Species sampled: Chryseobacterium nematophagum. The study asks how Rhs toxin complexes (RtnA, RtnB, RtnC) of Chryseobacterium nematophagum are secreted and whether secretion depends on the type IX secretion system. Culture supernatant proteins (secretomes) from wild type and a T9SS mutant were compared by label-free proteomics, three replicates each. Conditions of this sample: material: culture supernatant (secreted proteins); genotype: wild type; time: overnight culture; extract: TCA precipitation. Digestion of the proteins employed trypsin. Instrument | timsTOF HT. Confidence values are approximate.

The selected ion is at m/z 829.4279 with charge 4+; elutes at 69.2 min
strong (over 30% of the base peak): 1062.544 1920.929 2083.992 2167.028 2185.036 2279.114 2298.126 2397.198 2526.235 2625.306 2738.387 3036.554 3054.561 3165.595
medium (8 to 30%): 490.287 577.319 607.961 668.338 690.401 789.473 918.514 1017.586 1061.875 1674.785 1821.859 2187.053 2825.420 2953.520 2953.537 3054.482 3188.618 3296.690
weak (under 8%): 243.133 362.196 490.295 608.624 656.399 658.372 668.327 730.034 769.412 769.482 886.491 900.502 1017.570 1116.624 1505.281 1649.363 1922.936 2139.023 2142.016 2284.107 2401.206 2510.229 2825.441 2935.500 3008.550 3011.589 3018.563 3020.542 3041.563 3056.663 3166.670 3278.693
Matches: {"VRPEADPYRPSDSGFFVYTLVEVISKTEI": "secure"}
Chemical formula: C152H232N36O47
Theoretical neutral mass: 3313.6871 Da
Precursor mass error: -1.4 ppm
Bond coverage: 15 of 28
Protein's organism: Chryseobacterium nematophagum
Precursor neutral mass: 3313.682 Da
Annotated peaks: y2-H2O = 243.133, y3 = 362.196, y4 = 490.287, y5 = 577.319, b16+++ = 607.961, b6 = 668.338, y6 = 690.401, y7 = 789.473, y8-H2O = 900.502, y8 = 918.514, y9 = 1017.586, b28+++ = 1061.875, b15 = 1674.785, b16 = 1821.859, b17 = 1920.929, b18 = 2083.992, b19-H2O = 2167.028, b19 = 2185.036, b20 = 2298.126, b21 = 2397.198, b22 = 2526.235, b23 = 2625.306, b24 = 2738.387, b25 = 2825.420, b26-H2O = 2935.500, b26 = 2953.520, b27-H2O = 3036.554, b27 = 3054.561, b28-H2O = 3165.595